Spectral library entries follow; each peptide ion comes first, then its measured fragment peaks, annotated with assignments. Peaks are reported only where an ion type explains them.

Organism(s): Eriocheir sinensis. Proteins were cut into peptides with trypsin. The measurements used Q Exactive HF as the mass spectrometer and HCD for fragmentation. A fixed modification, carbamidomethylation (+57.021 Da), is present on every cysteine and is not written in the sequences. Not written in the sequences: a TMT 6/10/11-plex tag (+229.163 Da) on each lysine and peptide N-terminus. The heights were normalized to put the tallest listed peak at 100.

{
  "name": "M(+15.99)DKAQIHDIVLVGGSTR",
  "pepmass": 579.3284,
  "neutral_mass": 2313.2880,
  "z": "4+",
  "m_z": [110.0715, 175.1189, 185.1648, 213.1597, 230.1699, 253.0929, 366.1765, 420.2197, 433.5812, 460.7669, 471.9233, 477.2412, 509.6182, 524.7964, 542.6412, 576.3096, 581.3386, 689.3931, 707.3807, 763.9232, 788.4617, 901.5463, 1016.5718],
  "height": [35.4, 8.6, 6.4, 4.0, 8.3, 11.9, 5.1, 4.6, 9.0, 5.0, 100.0, 41.1, 20.9, 26.2, 10.3, 36.9, 23.7, 36.8, 13.1, 4.2, 23.5, 6.9, 5.3],
  "ann": ["imm. H", "y1", "int IV-CO", "int IV", "tag ion", "int HD", "int IHD", "y4", "b7+++", "b4++", "b8+++", "y5", "b9+++", "b5++", "b10+++", "y6", "b6++", "y7", "b8++", "b9++", "y8", "y9", "y10"]
}
How sure: high